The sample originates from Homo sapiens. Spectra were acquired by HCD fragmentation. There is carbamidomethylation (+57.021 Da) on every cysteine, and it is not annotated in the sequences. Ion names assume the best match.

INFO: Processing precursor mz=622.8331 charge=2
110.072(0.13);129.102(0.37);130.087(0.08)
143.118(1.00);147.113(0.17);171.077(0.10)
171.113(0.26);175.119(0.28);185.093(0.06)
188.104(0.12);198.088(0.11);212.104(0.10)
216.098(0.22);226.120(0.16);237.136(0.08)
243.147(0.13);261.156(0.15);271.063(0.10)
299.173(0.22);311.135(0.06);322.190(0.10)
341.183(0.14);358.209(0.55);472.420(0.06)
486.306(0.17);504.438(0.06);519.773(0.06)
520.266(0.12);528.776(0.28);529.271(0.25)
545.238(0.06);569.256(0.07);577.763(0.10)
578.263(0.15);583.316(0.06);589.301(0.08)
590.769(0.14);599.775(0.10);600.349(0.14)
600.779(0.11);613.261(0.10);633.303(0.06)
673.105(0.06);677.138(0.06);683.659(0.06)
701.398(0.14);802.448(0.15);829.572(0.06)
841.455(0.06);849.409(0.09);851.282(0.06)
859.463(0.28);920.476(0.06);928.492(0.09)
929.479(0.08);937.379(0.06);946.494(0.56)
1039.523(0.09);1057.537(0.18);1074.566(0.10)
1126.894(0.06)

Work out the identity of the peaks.
y1-H2O	129.102
y1-NH3	130.087
a2	143.118
y1	147.113
b2	171.113
int(QS-CO)	188.104
int(QS-H2O)	198.088
int(PN)	212.104
int(QS)	216.098
y2-H2O	243.147
y2	261.156
b3	299.173
y3-NH3	341.183
y3	358.209
y4	486.306
y10-H2O²⁺	528.776
y10-NH3²⁺	529.271
y5-NH3	583.316
y5	600.349
y6	701.398
y7	802.448
y8-H2O	841.455
y8	859.463
y9-H2O	928.492
y9-NH3	929.479
y9	946.494
y10-NH3	1057.537
y10	1074.566

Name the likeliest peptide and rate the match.
1. GIQSGTTNKPNK, probability 0.99

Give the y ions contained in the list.
y1, y2, y3, y4, y5, y6, y7, y8, y9 and y10.

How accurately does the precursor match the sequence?
By calculation the m/z is 622.8333, which means an error of -0.3 ppm.